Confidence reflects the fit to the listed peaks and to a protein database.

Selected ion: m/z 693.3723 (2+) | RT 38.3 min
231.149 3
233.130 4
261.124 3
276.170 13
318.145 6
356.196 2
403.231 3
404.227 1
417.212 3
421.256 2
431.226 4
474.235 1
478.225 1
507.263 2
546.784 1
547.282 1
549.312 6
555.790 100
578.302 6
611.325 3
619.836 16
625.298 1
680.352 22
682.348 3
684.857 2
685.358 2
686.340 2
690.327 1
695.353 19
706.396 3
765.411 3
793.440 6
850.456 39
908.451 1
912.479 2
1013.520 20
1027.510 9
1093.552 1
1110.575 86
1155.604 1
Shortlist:
1) FKPYGIMQFVR (99%)
PTMs: none
Error: -1.8 ppm
Matched intensity: 84%
Bonds covered: 8 of 10
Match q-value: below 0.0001
Identified fragments: y9^2 555.790; y9 1110.575; y7 850.456; y5 680.352; y8 1013.520; y10^2 619.836; b2 276.170; y4 549.312; internal PYG 318.145; y6 793.440; internal PYGI 431.226; internal PY 261.124; y10-NH3^2 611.325; b6 706.396; y3 421.256; y8^2 507.263; parent-NH3^2+i 685.358; parent-NH3^2 684.857; b3-NH3 356.196; y9-NH3^2 547.282; y9-NH3 1093.552; internal PYGIMQ 690.327; y3-NH3 404.227

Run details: The specimen is from Flavobacterium sp. F52. Recorded for this sample: material: whole cells; medium: minimal A medium with glucose. The proteins underwent trypsin digestion. Run on Orbitrap Fusion.